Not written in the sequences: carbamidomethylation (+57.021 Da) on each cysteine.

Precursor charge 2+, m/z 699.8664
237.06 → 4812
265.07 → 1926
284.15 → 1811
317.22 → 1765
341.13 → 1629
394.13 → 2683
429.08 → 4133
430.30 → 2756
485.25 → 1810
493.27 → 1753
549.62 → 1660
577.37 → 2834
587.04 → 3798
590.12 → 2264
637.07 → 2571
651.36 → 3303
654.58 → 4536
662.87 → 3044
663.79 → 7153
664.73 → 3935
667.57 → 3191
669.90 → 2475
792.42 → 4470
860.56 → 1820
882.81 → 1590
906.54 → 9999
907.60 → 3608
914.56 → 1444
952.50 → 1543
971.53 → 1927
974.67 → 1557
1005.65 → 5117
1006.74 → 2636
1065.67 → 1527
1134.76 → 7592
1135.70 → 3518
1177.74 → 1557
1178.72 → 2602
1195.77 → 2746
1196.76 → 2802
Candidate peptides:
  TYEVNSQFLIGK (0.98)
Formula: C64H99N15O20
Calculated monoisotopic mass: 1397.7191 Da
Mass error: -0.6 ppm
Bond coverage: 7 of 11
Ion assignments:
mz,ion
906.54,y8
1134.76,y10
1005.65,y9
237.06,a2
792.42,y7
907.60,y8 13C
1135.70,y10 13C
577.37,y5
1195.77,b10
394.13,b3
1006.74,y9 13C
1178.72,b10-NH3
590.12,b5-NH3
265.07,b2
317.22,y3
493.27,b4
1177.74,b10-H2O
952.50,b8-NH3

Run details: Biological source: Populus tremula x Populus alba. Sample conditions: strain: INRA 717-1B4; material: leaf; extract: chitin bead affinity pull-down, SDS-PAGE gel slice in-gel tryptic digest. The protease here was trypsin. Recorded on LTQ Orbitrap Velos. Low-resolution MS/MS; allow 0.5 m/z on fragment masses.